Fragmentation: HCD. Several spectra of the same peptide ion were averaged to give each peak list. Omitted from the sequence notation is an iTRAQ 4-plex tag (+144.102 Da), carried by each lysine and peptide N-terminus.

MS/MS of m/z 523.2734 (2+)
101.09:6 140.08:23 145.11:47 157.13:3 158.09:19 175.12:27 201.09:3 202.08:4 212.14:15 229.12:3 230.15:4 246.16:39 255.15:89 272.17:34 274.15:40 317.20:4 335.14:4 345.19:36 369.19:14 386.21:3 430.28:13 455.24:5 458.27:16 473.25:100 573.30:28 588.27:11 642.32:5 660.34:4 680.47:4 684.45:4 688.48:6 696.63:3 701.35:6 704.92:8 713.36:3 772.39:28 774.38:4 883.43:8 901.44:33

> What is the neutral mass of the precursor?
(m/z − 1.00728) × 2 = 1044.532 Da.

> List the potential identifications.
EALDSNPR (0.99)

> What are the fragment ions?
145.11,tag ion
158.09,y1-NH3
175.12,y1
202.08,SN internal
229.12,LD internal
246.16,a1
255.15,y2-NH3
272.17,y2
274.15,b1
317.20,a2
345.19,b2
369.19,y3-NH3
386.21,y3
430.28,a3
455.24,y4-H2O
458.27,b3
473.25,y4
573.30,b4
588.27,y5
642.32,b5-H2O
660.34,b5
701.35,y6
772.39,y7
774.38,b6

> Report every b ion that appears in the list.
b1, b2, b3, b4, b5 and b6.

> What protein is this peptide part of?
Delta-aminolevulinic acid dehydratase 1, chloroplastic (HEMB1, Q9SFH9), residues 309 to 316.

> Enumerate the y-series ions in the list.
y1, y2, y3, y4, y5, y6 and y7.